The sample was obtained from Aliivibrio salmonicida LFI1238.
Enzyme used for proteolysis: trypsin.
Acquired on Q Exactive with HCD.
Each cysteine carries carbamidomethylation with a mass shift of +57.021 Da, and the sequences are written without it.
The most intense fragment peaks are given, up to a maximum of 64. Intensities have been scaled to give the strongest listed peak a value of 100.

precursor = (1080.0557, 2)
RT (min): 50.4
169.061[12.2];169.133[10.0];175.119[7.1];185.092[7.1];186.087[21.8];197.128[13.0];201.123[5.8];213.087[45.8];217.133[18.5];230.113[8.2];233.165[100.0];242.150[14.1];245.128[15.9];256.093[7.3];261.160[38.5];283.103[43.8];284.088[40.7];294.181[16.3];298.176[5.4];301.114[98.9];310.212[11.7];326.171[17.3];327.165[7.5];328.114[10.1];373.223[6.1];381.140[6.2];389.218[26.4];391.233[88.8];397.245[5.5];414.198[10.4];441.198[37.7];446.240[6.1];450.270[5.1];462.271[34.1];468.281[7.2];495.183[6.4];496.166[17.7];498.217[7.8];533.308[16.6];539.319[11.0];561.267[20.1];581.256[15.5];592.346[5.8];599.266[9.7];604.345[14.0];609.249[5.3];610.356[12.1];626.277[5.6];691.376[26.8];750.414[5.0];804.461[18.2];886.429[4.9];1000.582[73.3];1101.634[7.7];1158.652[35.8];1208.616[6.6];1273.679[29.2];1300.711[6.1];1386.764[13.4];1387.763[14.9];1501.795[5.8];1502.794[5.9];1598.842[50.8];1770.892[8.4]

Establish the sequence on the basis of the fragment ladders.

Precursor at m/z 1080.0557 and 2+, hence neutral mass 2158.097 Da.

We read the y series from the C-terminus, starting from water plus a proton (19.018):
y2 294.181: +275.163 = maybe F + K; order not shown
y3 391.233: +97.052 = P
y4 462.271: +71.038 = A
y5 533.308: +71.037 = A
y6 604.345: +71.037 = A
y7 691.376: +87.031 = S
y8 804.461: +113.085 = L/I
y10 1000.582: +196.121 = maybe P + V; order not shown
y11 1101.634: +101.052 = T
y12 1158.652: +57.018 = G
y13 1273.679: +115.027 = D
y14 1386.764: +113.085 = L/I
y15 1501.795: +115.031 = D
y16 1598.842: +97.047 = P
y18 1770.892: +172.050 = maybe D + G; order not shown
Whole peptide (MH+) minus the last y ion: 388.21 = an open gap

b series, reading in from the N-terminus, initial value a proton (1.007):
b2 261.160: +260.153 = maybe F + L/I; order not shown
b3 389.218: +128.058 = Q
b4 446.240: +57.022 = G
b5 561.267: +115.027 = D
b ion 886.429: +325.162 = an open gap

Putting the steps together: [260.153]QGDPDLDGT[196.121]LSAAAP[275.163]. This is not a full sequence. Read L as L or I.

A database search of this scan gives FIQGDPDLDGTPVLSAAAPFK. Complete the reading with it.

FI accounts for the 260.153 gap (calc. 260.152).
PV accounts for the 196.121 gap (calc. 196.121).
FK accounts for the 275.163 gap (calc. 275.163).
The peptide's calculated mass is 2158.095 Da.

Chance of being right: 99%
Marked peaks:
* 233.165 = a2
* 301.114 = int(QGD)
* 391.233 = y3
* 1000.582 = y10
* 1598.842 = y16
* 213.087 = int(DP)
* 261.160 = b2
* 441.198 = int(DPDL)
* 1158.652 = y12
* 462.271 = y4
* 1273.679 = y13
* 691.376 = y7
* 389.218 = b3
* 186.087 = int(QG)
* 561.267 = b5
* 217.133 = int(PF-CO)
* 804.461 = y8
* 326.171 = int(PDL)
* 533.308 = y5
* 294.181 = y2
* 245.128 = int(PF)
* 1387.763 = y14+i
* 242.150 = int(IQ)
* 604.345 = y6
* 1386.764 = y14
* 197.128 = int(PV)
* 310.212 = int(PVL)
* 539.319 = int(PVLSAA)
* 414.198 = int(IQGD)
* 328.114 = int(DPD)
* 169.133 = int(PV-CO)
* 599.266 = int(PDLDGT)
* 1770.892 = y18
* 230.113 = int(SAA)
* 498.217 = int(PDLDG)
* 1101.634 = y11
* 468.281 = int(PVLSA)
* 185.092 = int(DP-CO)
* 446.240 = b4
* 373.223 = y3-H2O
* 1502.794 = y15+i
* 201.123 = int(LS)
* 1501.795 = y15
* 397.245 = int(PVLS)
* 298.176 = int(TPV)
* 886.429 = b8